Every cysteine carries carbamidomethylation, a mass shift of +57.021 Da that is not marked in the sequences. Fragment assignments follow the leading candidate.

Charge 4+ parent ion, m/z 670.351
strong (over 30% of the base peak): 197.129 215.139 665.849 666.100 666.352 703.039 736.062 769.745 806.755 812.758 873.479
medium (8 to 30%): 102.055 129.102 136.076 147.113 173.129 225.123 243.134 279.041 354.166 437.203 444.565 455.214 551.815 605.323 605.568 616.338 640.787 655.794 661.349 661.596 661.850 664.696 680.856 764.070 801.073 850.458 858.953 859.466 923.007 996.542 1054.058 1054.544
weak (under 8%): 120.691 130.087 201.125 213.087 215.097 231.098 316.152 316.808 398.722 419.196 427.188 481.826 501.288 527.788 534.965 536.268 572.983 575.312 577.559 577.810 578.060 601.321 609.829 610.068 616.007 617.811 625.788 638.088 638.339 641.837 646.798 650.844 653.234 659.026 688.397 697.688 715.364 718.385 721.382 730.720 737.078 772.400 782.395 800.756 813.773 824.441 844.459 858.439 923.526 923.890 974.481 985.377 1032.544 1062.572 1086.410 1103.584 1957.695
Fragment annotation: 666.100 (precursor-NH3++++), 812.758 (y(21)+++), 215.139 (a(2)), 769.745 (y(20)+++), 666.352 (precursor-NH3++++ isotope), 703.039 (y(18)+++), 665.849 (precursor-H2O++++), 736.062 (y(19)+++), 873.479 (y(8)), 664.696 (y(17)+++), 243.134 (b(2)), 129.102 (y(1)-H2O), 102.055 (a(1)), 225.123 (b(2)-H2O), 147.113 (y(1)), 680.856 (y(12)++), 354.166 (b(3)-H2O), 455.214 (b(4)-H2O), 551.815 (y(10)++), 1054.058 (y(18)++), 616.338 (y(11)++), 173.129 (internal TV-CO), 996.542 (y(17)++), 923.007 (y(16)++), 850.458 (y(22)+++), 858.953 (y(15)++), 213.087 (internal ET-H2O), 688.397 (y(6)), 638.088 (y(22)++++), 575.312 (y(5)), 577.810 (y(20)++++ isotope), 501.288 (y(9)++), 578.060 (y(20)++++ 2nd isotope), 201.125 (internal TV), 638.339 (y(22)++++ isotope), 130.087 (y(1)-NH3), 231.098 (internal ET), 577.559 (y(20)++++), 1103.584 (y(19)++), 650.844 (b(11)-H2O++), 316.152 (internal TVD), 572.983 (y(15)+++), 715.364 (b(12)-H2O++)
Top hit: ELETVDFKDKLEETKGQINNSIK (99%)
Modified residues: none | Chemical formula: C116H192N30O42 | Monoisotopic mass: 2677.3810 Da | Explained intensity: 66% | Cleavages seen: 16 of 22 | Neutral mass: 2677.375 Da

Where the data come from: The sample derives from Homo sapiens. Digestion of the proteins employed trypsin. Frag. method: HCD.